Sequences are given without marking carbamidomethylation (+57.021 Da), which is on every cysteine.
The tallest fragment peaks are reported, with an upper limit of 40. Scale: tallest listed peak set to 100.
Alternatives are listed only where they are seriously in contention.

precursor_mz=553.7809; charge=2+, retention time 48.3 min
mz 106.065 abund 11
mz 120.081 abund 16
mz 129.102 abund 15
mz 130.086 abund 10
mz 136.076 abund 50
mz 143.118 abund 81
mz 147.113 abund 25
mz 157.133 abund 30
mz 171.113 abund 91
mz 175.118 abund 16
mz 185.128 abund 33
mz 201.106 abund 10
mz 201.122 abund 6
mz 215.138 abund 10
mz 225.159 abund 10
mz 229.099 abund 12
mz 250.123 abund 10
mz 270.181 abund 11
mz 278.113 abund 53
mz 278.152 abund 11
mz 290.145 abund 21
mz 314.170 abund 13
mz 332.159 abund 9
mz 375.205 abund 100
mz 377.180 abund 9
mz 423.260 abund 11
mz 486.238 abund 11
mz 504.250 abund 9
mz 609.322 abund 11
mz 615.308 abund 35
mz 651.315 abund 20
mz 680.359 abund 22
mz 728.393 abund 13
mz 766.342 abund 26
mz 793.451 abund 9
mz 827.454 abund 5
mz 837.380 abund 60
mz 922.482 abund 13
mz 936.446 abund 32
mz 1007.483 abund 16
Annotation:
m/z 147.11: y1
m/z 278.15: y2
m/z 375.21: y3
m/z 504.25: y4
m/z 651.32: y5
m/z 766.34: y6
m/z 837.38: y7
m/z 936.45: y8
m/z 1007.48: y9
m/z 171.11: b2
m/z 270.18: b3
m/z 129.10: y1-H2O
m/z 130.09: y1-NH3
m/z 486.24: y4-H2O
m/z 143.12: a2
m/z 201.11: internal-PM-CO
m/z 229.10: internal-PM
m/z 120.08: Imm-F
Leading candidate: VAVADFEPMK
Confidence: 0.99
Chemical formula: C50H79N11O15S
Monoisotopic mass: 1105.5478 Da
Backbone bonds with an ion: 9 of 9
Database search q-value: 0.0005
Neutral mass: 1105.547 Da
Order not fixed by the main ion series: none

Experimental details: Cleavage enzyme: trypsin. Instrument = Q Exactive.